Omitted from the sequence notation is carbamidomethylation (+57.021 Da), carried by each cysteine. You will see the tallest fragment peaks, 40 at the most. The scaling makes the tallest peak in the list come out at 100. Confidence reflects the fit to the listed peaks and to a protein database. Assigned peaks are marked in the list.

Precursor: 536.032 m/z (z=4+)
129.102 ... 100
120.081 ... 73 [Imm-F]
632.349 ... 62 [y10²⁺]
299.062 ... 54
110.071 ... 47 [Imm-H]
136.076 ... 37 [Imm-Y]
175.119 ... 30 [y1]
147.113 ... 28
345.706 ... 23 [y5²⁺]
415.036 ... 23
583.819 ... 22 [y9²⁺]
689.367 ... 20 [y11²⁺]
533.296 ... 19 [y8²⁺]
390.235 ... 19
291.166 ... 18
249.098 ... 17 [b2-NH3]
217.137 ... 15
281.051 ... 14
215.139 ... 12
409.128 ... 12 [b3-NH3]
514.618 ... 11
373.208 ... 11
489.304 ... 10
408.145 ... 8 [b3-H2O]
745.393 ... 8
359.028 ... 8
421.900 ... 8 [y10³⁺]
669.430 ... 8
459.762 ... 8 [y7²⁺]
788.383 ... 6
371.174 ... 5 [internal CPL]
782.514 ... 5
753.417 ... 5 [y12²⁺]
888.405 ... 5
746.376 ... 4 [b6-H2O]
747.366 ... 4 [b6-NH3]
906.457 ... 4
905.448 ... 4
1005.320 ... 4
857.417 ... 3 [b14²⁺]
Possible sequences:
1. QHCPLKNPTFLDYVRPR - 0.99
Calculated mass: 2140.1000 Da; Share of listed intensity explained: 53%; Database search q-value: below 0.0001; Source protein: Sterol O-acyltransferase 1 (SOAT1, P35610); Residues: 526-542; Taxon: Homo sapiens; Observed mass: 2140.099 Da; Order taken from the database: Q1-L5, L11-D12, Y13-V14, R15-P16

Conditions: Sample source (organism): Homo sapiens. The sample was digested using trypsin. Note that fragmentation was by HCD.